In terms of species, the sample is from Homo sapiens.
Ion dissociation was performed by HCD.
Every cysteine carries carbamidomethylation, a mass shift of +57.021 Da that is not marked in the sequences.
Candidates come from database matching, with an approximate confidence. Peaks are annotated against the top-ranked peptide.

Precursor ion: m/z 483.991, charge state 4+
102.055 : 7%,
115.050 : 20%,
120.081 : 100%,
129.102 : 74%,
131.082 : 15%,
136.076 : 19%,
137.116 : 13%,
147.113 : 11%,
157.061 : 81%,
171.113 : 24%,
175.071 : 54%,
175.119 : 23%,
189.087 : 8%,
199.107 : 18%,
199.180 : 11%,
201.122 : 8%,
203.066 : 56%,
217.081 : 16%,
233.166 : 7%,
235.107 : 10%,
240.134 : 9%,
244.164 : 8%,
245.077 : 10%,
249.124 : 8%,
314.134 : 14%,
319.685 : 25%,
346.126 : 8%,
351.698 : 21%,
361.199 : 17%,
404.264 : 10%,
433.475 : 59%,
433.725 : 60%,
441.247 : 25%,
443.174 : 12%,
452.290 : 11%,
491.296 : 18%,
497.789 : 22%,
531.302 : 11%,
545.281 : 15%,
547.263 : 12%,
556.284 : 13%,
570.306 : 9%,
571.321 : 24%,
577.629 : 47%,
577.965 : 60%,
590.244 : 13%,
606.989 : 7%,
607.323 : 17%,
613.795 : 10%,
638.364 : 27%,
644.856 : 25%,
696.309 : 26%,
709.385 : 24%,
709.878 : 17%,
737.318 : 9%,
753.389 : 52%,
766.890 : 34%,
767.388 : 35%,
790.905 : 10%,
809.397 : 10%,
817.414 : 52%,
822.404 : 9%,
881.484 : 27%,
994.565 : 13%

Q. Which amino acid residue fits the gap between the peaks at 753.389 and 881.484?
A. The gap is 128.095, which matches lysine (K), residue mass 128.095.

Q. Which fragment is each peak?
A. 175.119 [y1], 404.264 [y3], 491.296 [y4], 638.364 [y5], 319.685 [y5++], 753.389 [y6], 881.484 [y7], 441.247 [y7++], 994.565 [y8], 497.789 [y8++], 571.321 [y9++], 644.856 [y10++], 766.890 [y12++], 817.414 [y13++], 545.281 [y13+++], 577.629 [y14+++], 433.475 [y14++++], 203.066 [b2], 175.071 [a2], 171.113 [int(PT-CO)], 189.087 [int(ST)], 199.107 [int(PT)], 217.081 [int(TD)], 235.107 [int(FS)], 245.077 [int(DE)], 314.134 [int(DPT)], 346.126 [int(TDE)], 443.174 [int(PTDE)], 590.244 [int(PTDEF)], 737.318 [int(PTDEFF)], 102.055 [imm. E], 120.081 [imm. F], 433.725 [y14++++ 13C], 577.965 [y14+++ 13C], 767.388 [y12++ 13C]

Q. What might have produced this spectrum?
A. SDPTDEFFLKDFSTKR
Match confidence: secure, 99%